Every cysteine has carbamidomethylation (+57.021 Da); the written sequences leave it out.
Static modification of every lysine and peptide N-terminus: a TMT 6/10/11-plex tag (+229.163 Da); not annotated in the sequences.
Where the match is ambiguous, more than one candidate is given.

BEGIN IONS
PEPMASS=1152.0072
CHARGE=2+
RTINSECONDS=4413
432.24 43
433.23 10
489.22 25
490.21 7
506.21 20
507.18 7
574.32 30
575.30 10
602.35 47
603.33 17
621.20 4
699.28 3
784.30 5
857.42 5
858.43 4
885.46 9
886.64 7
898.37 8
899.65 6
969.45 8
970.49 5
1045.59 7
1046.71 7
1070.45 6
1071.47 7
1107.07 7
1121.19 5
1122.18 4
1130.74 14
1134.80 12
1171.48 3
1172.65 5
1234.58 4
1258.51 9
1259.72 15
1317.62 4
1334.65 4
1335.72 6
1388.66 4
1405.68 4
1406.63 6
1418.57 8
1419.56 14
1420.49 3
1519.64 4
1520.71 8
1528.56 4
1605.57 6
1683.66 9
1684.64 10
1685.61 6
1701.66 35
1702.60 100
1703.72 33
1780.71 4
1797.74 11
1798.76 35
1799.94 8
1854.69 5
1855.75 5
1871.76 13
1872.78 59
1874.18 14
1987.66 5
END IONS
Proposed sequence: SDGLPWCSTTANYDTDDR (very high, 99%)
Chemical formula: C93[13C]4H144N25[15N]O37S; Calculated mass: 2302.0011 Da; Intensity explained: 48%; Cleavages seen: 13 of 17; Source protein: Matrix metalloproteinase-9 (MMP9, P14780); Location: 250-267; Species: Homo sapiens; Neutral mass: 2302.000 Da
Annotation: [(432.24, "b2"), (433.23, "b2 13C"), (489.22, "b3"), (490.21, "b3 13C"), (506.21, "y4"), (507.18, "y4 13C"), (574.32, "a4"), (602.35, "b4"), (603.33, "b4 13C"), (621.20, "y5"), (699.28, "b5"), (784.30, "y6"), (857.42, "a6"), (885.46, "b6"), (898.37, "y7"), (969.45, "y8"), (970.49, "y8 13C"), (1045.59, "b7"), (1070.45, "y9"), (1171.48, "y10"), (1258.51, "y11"), (1317.62, "b10-NH3"), (1334.65, "b10"), (1388.66, "b11-NH3"), (1405.68, "b11"), (1418.57, "y12"), (1519.64, "b12"), (1683.66, "y14-H2O"), (1701.66, "y14"), (1780.71, "b14-NH3"), (1797.74, "b14"), (1854.69, "y16-NH3"), (1855.75, "y16-NH3 13C"), (1871.76, "y16")]

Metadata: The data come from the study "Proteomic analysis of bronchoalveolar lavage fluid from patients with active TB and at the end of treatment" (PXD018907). Origin (species): Homo sapiens. Experimental condition: material: bronchoalveolar lavage fluid supernatant; mixed groups: active TB pretreatment and end of treatment in one TMT set; extract: albumin and IgG depleted, C18 StageTip fractionated peptides; fraction: fraction 3. Digestion of the proteins employed trypsin. Data were collected with CID fragmentation on Orbitrap Fusion Lumos. Fragment masses are of low resolution, good to about 0.5 m/z.